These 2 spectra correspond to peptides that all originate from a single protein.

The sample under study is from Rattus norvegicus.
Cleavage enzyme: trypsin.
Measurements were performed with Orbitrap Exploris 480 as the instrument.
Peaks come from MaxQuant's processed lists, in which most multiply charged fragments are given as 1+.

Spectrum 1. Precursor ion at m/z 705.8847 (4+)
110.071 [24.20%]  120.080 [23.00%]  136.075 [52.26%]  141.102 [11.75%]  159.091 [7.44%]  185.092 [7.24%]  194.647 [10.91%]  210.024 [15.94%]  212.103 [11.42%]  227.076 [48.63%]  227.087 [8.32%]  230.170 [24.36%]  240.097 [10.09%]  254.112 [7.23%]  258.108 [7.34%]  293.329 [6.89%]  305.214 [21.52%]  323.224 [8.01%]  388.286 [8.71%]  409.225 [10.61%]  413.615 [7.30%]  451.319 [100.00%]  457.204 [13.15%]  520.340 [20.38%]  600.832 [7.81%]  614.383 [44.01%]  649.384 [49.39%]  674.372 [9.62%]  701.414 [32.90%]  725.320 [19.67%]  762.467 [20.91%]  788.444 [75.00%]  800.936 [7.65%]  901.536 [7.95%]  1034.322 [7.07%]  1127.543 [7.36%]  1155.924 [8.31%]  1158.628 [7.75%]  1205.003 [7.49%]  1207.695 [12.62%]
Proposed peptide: SK(+304.21)ELTTEIDNNIEQISSYK(+304.21) [0.99]
Fragment annotation:
110.071 [24.20%](?)  120.080 [23.00%](?)  136.075 [52.26%](imm Y)  141.102 [11.75%](?)  159.091 [7.44%](?)  185.092 [7.24%](?)  194.647 [10.91%](?)  210.024 [15.94%](?)  212.103 [11.42%](?)  227.076 [48.63%](?)  227.087 [8.32%](?)  230.170 [24.36%](?)  240.097 [10.09%](EQ-H2O internal)  254.112 [7.23%](?)  258.108 [7.34%](EQ internal)  293.329 [6.89%](?)  305.214 [21.52%](whole tag)  323.224 [8.01%](?)  388.286 [8.71%](?)  409.225 [10.61%](?)  413.615 [7.30%](?)  451.319 [100.00%](y1)  457.204 [13.15%](IDNN internal)  520.340 [20.38%](b2)  600.832 [7.81%](?)  614.383 [44.01%](y2)  649.384 [49.39%](b3)  674.372 [9.62%](?)  701.414 [32.90%](y3)  725.320 [19.67%](?)  762.467 [20.91%](b4)  788.444 [75.00%](y4)  800.936 [7.65%](?)  901.536 [7.95%](y5)  1034.322 [7.07%](?)  1127.543 [7.36%](?)  1155.924 [8.31%](?)  1158.628 [7.75%](y7)  1205.003 [7.49%](?)  1207.695 [12.62%](?)

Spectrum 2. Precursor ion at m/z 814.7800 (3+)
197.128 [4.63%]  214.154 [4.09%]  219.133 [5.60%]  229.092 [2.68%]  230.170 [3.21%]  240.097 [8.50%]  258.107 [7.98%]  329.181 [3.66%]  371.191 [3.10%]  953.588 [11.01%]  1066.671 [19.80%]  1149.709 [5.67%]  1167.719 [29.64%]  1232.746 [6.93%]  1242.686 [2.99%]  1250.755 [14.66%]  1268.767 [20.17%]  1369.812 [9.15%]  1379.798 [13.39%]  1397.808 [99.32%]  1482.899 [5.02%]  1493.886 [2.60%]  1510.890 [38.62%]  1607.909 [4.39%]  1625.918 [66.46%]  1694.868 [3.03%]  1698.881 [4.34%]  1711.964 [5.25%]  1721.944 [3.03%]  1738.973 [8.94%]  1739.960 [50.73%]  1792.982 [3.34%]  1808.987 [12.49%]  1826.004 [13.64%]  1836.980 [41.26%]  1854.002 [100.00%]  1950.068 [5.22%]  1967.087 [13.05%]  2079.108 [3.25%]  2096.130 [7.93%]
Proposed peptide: (+304.21)-SK(+304.21)ELTTEIDNNIEQIS [0.99]
Fragment annotation:
197.128 [4.63%](?)  214.154 [4.09%](?)  219.133 [5.60%](y2)  229.092 [2.68%](NN internal)  230.170 [3.21%](?)  240.097 [8.50%](EQ-H2O internal)  258.107 [7.98%](EQ internal)  329.181 [3.66%](y3-H2O)  371.191 [3.10%](IEQ internal)  953.588 [11.01%](b3)  1066.671 [19.80%](b4)  1149.709 [5.67%](b5-H2O)  1167.719 [29.64%](b5)  1232.746 [6.93%](?)  1242.686 [2.99%](?)  1250.755 [14.66%](b6-H2O)  1268.767 [20.17%](b6)  1369.812 [9.15%](a7)  1379.798 [13.39%](b7-H2O)  1397.808 [99.32%](b7)  1482.899 [5.02%](a8)  1493.886 [2.60%](?)  1510.890 [38.62%](b8)  1607.909 [4.39%](b9-H2O)  1625.918 [66.46%](b9)  1694.868 [3.03%](?)  1698.881 [4.34%](?)  1711.964 [5.25%](a10)  1721.944 [3.03%](b10-H2O)  1738.973 [8.94%](?)  1739.960 [50.73%](b10)  1792.982 [3.34%](?)  1808.987 [12.49%](?)  1826.004 [13.64%](a11)  1836.980 [41.26%](b11-NH3)  1854.002 [100.00%](b11)  1950.068 [5.22%](b12-NH3)  1967.087 [13.05%](b12)  2079.108 [3.25%](b13-NH3)  2096.130 [7.93%](b13)

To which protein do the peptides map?
Keratin, type I cytoskeletal 10 (KRT10, P13645, Homo sapiens).

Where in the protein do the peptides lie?
SKELTTEIDNNIEQIS (344-359), SKELTTEIDNNIEQISSYK (344-362).

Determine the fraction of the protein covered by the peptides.
3% of the protein: 19 of 584 residues.